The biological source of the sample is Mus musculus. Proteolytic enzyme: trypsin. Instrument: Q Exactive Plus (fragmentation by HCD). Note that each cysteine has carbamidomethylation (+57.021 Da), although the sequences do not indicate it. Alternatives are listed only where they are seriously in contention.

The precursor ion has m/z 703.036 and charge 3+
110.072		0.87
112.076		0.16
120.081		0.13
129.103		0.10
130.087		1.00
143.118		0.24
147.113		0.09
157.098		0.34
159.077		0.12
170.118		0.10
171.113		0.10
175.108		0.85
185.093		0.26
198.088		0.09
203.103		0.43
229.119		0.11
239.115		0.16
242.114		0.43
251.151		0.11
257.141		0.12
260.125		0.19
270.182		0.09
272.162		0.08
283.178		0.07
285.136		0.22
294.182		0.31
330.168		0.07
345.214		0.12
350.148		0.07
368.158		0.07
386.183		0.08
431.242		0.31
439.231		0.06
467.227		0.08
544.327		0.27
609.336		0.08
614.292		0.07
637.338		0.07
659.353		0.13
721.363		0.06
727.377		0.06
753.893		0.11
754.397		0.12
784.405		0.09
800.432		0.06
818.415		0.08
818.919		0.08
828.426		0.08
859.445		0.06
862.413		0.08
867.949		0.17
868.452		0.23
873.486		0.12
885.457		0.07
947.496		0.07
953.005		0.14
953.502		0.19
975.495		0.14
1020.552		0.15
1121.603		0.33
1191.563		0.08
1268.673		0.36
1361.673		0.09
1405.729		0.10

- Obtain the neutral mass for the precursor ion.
  Subtract 1.00728 from the m/z and multiply the result by 3: 2106.086 Da.

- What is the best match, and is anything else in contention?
  1. TTGIVETHFTFK(hib)DLHFK | fairly high, 90%

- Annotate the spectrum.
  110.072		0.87 [imm(H)]
112.076		0.16 [n/a]
120.081		0.13 [imm(F)]
129.103		0.10 [y1-H2O]
130.087		1.00 [y1-NH3]
143.118		0.24 [internal-GI-CO]
147.113		0.09 [y1]
157.098		0.34 [n/a]
159.077		0.12 [internal-TG]
170.118		0.10 [n/a]
171.113		0.10 [internal-GI]
175.108		0.85 [a2]
185.093		0.26 [b2-H2O]
198.088		0.09 [n/a]
203.103		0.43 [b2]
229.119		0.11 [internal-VE]
239.115		0.16 [internal-TH]
242.114		0.43 [b3-H2O]
251.151		0.11 [internal-LH]
257.141		0.12 [internal-HF-CO]
260.125		0.19 [b3]
270.182		0.09 [internal-GIV]
272.162		0.08 [internal-TGI]
283.178		0.07 [n/a]
285.136		0.22 [internal-HF]
294.182		0.31 [y2]
330.168		0.07 [internal-K(hib)D]
345.214		0.12 [n/a]
350.148		0.07 [internal-ETH-H2O]
368.158		0.07 [internal-ETH]
386.183		0.08 [internal-THF]
431.242		0.31 [y3]
439.231		0.06 [n/a]
467.227		0.08 [internal-VETH]
544.327		0.27 [y4]
609.336		0.08 [n/a]
614.292		0.07 [n/a]
637.338		0.07 [n/a]
659.353		0.13 [y5]
721.363		0.06 [n/a]
727.377		0.06 [n/a]
753.893		0.11 [y11^2]
754.397		0.12 [y11^2 M+1]
784.405		0.09 [n/a]
800.432		0.06 [n/a]
818.415		0.08 [y12^2]
818.919		0.08 [y12^2 M+1]
828.426		0.08 [n/a]
859.445		0.06 [n/a]
862.413		0.08 [n/a]
867.949		0.17 [y13^2]
868.452		0.23 [y13^2 M+1]
873.486		0.12 [y6]
885.457		0.07 [n/a]
947.496		0.07 [n/a]
953.005		0.14 [y15^2]
953.502		0.19 [y15^2 M+1]
975.495		0.14 [n/a]
1020.552		0.15 [y7]
1121.603		0.33 [y8]
1191.563		0.08 [n/a]
1268.673		0.36 [y9]
1361.673		0.09 [n/a]
1405.729		0.10 [y10]

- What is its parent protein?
  Guanine nucleotide-binding protein G(i) subunit alpha-1 (Gnai1, B2RSH2), residues 181 to 197; it is shared, with other genes numbering 1.

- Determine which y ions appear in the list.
  y1, y2, y3, y4, y5, y6, y7, y8, y9, y10, y11, y12, y13 and y15.